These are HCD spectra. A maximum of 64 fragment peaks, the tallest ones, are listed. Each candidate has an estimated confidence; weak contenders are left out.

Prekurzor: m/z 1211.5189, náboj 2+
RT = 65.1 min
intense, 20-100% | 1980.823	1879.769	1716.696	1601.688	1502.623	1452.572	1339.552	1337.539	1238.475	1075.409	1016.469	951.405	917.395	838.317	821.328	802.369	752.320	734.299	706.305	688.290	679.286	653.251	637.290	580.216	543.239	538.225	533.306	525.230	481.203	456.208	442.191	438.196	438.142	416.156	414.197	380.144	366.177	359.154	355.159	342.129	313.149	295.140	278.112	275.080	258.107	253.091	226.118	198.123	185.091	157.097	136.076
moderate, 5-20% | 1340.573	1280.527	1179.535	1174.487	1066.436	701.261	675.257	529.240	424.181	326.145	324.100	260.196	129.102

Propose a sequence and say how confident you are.
SPQETYDVYC[Carbamidomethyl]YVDHLDGDVF
Reliability: 0.99

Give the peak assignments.
imm. Y 136.076 | a2 157.097 | b2 185.091 | internal PQ-CO 198.123 | internal PQ 226.118 | internal DH 253.091 | internal QE 258.107 | b3-H2O 295.140 | b3 313.149 | internal YC[Carbamidomethyl] 324.100 | internal PQE 355.159 | internal QET 359.154 | internal DHL 366.177 | internal TYD 380.144 | a4 414.197 | b4-H2O 424.181 | b4 442.191 | internal PQET 456.208 | internal DHLD 481.203 | b5-H2O 525.230 | b5 543.239 | b6-H2O 688.290 | b6 706.305 | internal PQETYD 734.299 | y7 802.369 | b7 821.328 | y8 917.395 | y9 1016.469 | b9-NH3 1066.436 | y10 1179.535 | y11 1339.552 | y12 1502.623 | y13 1601.688 | y15 1879.769 | y16 1980.823

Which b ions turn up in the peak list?
b2, b3, b4, b5, b6 and b7.

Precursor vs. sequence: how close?
The computed m/z is 1211.5126; the error is therefore +5.2 ppm.

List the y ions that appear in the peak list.
y7, y8, y9, y10, y11, y12, y13, y15 and y16.

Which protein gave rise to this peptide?
Versican core protein (VCAN, P13611), residues 234 to 253.